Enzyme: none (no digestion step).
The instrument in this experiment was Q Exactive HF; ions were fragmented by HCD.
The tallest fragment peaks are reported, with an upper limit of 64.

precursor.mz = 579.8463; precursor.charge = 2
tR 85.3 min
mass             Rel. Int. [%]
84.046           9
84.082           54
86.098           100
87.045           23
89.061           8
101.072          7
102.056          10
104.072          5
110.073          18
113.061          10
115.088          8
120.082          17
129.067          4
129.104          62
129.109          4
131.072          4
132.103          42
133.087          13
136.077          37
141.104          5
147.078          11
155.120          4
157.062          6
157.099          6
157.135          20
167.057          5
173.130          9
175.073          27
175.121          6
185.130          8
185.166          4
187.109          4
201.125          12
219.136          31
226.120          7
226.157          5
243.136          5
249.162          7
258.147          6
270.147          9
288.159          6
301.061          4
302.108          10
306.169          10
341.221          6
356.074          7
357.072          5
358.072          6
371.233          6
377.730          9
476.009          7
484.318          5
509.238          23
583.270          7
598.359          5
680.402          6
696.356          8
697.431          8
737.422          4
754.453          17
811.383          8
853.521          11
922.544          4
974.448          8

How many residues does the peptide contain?
It has 11 residues.

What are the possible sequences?
  KELLNVGVSSL (firm)

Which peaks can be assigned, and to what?
- y1, 132.103
- y2, 219.136
- y3, 306.169
- b2, 258.147
- b3, 371.233
- b4, 484.318
- b5, 598.359
- b6, 697.431
- b7, 754.453
- b7^2, 377.730
- b8, 853.521
- y2-18, 201.125
- y3-18, 288.159
- b6-17, 680.402
- b7-17, 737.422
- b9-18, 922.544
- int LLN, 341.221
- imm E-18, 84.046
- imm K-17, 84.082
- imm L/I, 86.098
- imm E, 102.056

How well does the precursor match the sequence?
Theoretical m/z 579.8401; mass error +10.7 ppm.

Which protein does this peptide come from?
Protein TASOR 2 (TASOR2, Q5VWN6), residues 1742 to 1752.